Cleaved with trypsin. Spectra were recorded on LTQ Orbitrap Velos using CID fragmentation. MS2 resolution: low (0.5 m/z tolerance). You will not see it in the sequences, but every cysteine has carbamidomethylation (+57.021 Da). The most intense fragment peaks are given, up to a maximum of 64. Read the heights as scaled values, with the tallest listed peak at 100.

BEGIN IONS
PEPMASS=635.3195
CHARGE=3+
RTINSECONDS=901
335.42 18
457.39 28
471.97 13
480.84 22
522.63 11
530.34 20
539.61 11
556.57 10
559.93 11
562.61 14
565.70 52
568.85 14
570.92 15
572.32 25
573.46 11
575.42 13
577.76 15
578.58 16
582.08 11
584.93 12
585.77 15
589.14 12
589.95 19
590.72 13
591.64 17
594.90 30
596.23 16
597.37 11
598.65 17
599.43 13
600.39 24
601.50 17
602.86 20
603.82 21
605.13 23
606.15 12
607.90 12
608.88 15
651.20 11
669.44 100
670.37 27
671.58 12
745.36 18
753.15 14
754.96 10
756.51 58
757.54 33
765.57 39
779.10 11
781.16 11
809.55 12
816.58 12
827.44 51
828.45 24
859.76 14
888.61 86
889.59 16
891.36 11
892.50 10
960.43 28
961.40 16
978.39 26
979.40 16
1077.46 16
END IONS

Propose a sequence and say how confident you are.
KGSTSTAEESVASPDGKPR
Certainty: high

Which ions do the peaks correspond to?
669.44 (y6) | 888.61 (y18 2+) | 756.51 (y7) | 565.70 (b12-H2O 2+) | 827.44 (y8) | 765.57 (y15 2+) | 757.54 (y7 isotope) | 457.39 (y4) | 670.37 (y6 isotope) | 978.39 (b10) | 572.32 (y5) | 828.45 (y8 isotope) | 745.36 (b8-NH3) | 1077.46 (b11) | 979.40 (b10 isotope) | 753.15 (b16 2+) | 816.58 (y16 2+) | 573.46 (y5 isotope) | 891.36 (b9)

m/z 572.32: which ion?
That's y5 at m/z 572.32, in other words the last 5 residues (DGKPR), charge 1+.

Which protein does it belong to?
Protein immune deficiency (imd, Q7K4Z4), residues 137 to 155.

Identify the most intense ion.
That's y6 at m/z 669.44, in other words the last 6 residues (PDGKPR), charge 1+.